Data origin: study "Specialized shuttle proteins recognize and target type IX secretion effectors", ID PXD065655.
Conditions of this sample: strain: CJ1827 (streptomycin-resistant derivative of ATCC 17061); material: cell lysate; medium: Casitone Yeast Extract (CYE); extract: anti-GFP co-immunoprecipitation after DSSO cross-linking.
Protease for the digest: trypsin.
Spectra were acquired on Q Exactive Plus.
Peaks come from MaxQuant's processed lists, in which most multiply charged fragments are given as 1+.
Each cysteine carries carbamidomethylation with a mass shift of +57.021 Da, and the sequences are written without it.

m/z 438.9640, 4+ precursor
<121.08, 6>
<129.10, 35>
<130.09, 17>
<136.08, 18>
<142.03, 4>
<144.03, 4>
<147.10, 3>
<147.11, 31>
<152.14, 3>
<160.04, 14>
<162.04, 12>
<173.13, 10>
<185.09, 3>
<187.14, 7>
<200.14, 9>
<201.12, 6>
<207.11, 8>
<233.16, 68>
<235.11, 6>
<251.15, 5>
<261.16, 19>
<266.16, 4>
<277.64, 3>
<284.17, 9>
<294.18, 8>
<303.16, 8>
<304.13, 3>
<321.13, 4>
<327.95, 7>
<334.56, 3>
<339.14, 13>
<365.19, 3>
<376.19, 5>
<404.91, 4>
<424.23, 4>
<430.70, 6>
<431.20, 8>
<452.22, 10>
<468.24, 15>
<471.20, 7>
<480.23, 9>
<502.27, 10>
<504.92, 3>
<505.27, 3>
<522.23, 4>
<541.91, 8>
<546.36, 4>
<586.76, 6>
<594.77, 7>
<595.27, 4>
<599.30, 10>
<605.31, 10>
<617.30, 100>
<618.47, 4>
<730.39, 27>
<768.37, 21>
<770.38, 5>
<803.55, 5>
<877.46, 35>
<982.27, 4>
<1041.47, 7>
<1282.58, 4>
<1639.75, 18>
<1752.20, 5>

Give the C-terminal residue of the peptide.
Lysine [K].

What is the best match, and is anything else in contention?
LSNHIFSGEYHSSFK
Posterior probability: 99%

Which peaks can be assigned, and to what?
{"y1": 147.11, "y2": 294.18, "y4": 468.24, "y5": 605.31, "y5++": 303.16, "y6": 768.37, "y9": 1041.47, "y10++": 594.77, "y12+++": 480.23, "y14": 1639.75, "b2": 201.12, "b4": 452.22, "y1-H2O": 129.10, "y1-NH3": 130.09, "a2": 173.13, "a4": 424.23, "internal SNH-H2O": 321.13, "internal SNH": 339.14, "internal NHI": 365.19, "immonium Y": 136.08}